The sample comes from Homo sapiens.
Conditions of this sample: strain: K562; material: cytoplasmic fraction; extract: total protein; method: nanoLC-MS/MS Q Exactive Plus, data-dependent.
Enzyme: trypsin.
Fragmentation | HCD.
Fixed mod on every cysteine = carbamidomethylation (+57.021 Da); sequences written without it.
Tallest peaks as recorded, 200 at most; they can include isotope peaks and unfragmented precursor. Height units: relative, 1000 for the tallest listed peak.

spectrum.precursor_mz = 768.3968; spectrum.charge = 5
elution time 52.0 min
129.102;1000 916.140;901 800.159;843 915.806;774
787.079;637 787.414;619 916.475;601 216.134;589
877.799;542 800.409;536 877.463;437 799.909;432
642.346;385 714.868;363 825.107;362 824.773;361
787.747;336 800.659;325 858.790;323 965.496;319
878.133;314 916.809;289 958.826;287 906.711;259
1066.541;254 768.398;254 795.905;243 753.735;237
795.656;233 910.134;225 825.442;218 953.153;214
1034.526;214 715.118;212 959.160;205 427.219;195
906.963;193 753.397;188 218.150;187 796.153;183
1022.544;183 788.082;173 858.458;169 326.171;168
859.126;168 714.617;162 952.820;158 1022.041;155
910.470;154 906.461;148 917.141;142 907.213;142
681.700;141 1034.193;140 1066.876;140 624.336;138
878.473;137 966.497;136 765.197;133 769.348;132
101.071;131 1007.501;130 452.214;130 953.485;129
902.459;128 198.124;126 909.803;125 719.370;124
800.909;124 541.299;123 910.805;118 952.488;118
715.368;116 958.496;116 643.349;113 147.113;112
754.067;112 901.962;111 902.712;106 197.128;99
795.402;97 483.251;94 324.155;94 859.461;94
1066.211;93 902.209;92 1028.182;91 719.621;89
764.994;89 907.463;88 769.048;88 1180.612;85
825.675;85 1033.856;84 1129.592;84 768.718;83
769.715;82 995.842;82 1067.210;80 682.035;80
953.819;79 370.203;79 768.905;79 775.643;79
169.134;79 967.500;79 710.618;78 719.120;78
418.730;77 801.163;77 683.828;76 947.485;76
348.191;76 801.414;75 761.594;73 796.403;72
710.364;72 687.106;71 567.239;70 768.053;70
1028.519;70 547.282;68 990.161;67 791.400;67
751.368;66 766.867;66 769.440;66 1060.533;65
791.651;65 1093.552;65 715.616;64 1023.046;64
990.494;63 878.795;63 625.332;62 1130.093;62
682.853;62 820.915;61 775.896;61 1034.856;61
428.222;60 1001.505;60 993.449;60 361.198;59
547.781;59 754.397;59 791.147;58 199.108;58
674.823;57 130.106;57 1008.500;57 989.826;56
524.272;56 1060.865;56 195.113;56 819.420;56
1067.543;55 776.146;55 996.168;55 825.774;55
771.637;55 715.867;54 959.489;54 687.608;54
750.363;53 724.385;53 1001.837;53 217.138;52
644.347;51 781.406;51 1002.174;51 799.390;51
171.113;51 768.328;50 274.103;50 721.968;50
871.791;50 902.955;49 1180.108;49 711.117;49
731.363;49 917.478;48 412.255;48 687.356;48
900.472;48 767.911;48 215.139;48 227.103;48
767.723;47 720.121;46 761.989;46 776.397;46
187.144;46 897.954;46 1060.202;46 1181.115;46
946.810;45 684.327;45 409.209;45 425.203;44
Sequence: SKPVETPPEQN[Deamidated]GTLTSQPNNRLKEAISTSKEQEAK
Estimated confidence: strong
Molecular formula: C161H269N47O61; Monoisotopic mass: 3836.9392 Da; Error: +2.2 ppm; Explained intensity: 62%; Cleavages seen: 19 of 34; Taxon: Homo sapiens; Observed mass: 3836.948 Da
Explained peaks: 129.102 is y1-H2O, 916.140 is y25³⁺ M+1, 915.806 is y25³⁺, 787.079 is y21³⁺, 787.414 is y21³⁺ M+1, 916.475 is y25³⁺ M+2, 216.134 is b2, 877.799 is y24³⁺ M+1, 877.463 is y24³⁺, 642.346 is b6, 825.107 is y22³⁺ M+1, 824.773 is y22³⁺, 787.747 is y21³⁺ M+2, 858.790 is y23³⁺ M+1, 965.496 is b9, 878.133 is y24³⁺ M+2, 916.809 is y25³⁺ M+3, 958.826 is y26³⁺ M+1, 1066.541 is y29³⁺ M+1, 768.398 is prec⁵⁺, 753.735 is y20³⁺ M+1, 825.442 is y22³⁺ M+2, 1034.526 is y28³⁺ M+2, 959.160 is y26³⁺ M+2, 427.219 is internal PVET, 753.397 is y20³⁺, 218.150 is y2, 1022.544 is y18²⁺ M+1, 788.082 is y21³⁺ M+3, 858.458 is y23³⁺, 326.171 is internal PVE, 859.126 is y23³⁺ M+2, 1022.041 is y18²⁺, 681.700 is y18³⁺, 1034.193 is y28³⁺ M+1, 1066.876 is y29³⁺ M+2, 624.336 is b6-H2O, 878.473 is y24³⁺ M+3, 966.497 is b9 M+1, 765.197 is prec-NH3⁵⁺ M+1, 101.071 is immonium Q, 1007.501 is y9, 452.214 is internal PPEQ, 198.124 is b2-H2O, 541.299 is b5, 958.496 is y26³⁺, 643.349 is b6 M+1, 147.113 is y1, 754.067 is y20³⁺ M+2, 197.128 is internal PV, 483.251 is b9²⁺, 324.155 is internal PPE, 859.461 is y23³⁺ M+3, 1066.211 is y29³⁺, 764.994 is prec-NH3⁵⁺, 1180.612 is y21²⁺ M+1, 1033.856 is y28³⁺, 1129.592 is y20²⁺, 1067.210 is y29³⁺ M+3, 682.035 is y18³⁺ M+1, 370.203 is b7²⁺, 169.134 is internal PV-CO, 967.500 is b9 M+2, 418.730 is b8²⁺, 683.828 is b13²⁺, 947.485 is b9-H2O, 567.239 is internal PPEQN[Deamidated], 547.282 is b10²⁺, 1093.552 is b10, 1023.046 is y18²⁺ M+2, 1130.093 is y20²⁺ M+1, 1034.856 is y28³⁺ M+3, 428.222 is internal PVET M+1, 1001.505 is y27³⁺, 361.198 is b7-H2O²⁺, 547.781 is b10²⁺ M+1, 754.397 is y20³⁺ M+3, 199.108 is b2-NH3, 674.823 is b13-H2O²⁺, 130.106 is y1-H2O M+1, 1008.500 is y9 M+1, 524.272 is b5-NH3, 195.113 is internal PP, 819.420 is y7, 825.774 is y22³⁺ M+3, 959.489 is y26³⁺ M+3, 724.385 is y19³⁺, 1001.837 is y27³⁺ M+1, 217.138 is b2 M+1, 644.347 is b6 M+2, 1002.174 is y27³⁺ M+2, 274.103 is internal N[Deamidated]GT, 1180.108 is y21²⁺, 731.363 is b14-H2O²⁺, 412.255 is b4, 215.139 is internal TL, 227.103 is internal PE, 187.144 is internal TL-CO, 1181.115 is y21²⁺ M+2, 684.327 is b13²⁺ M+1, 425.203 is internal ETPP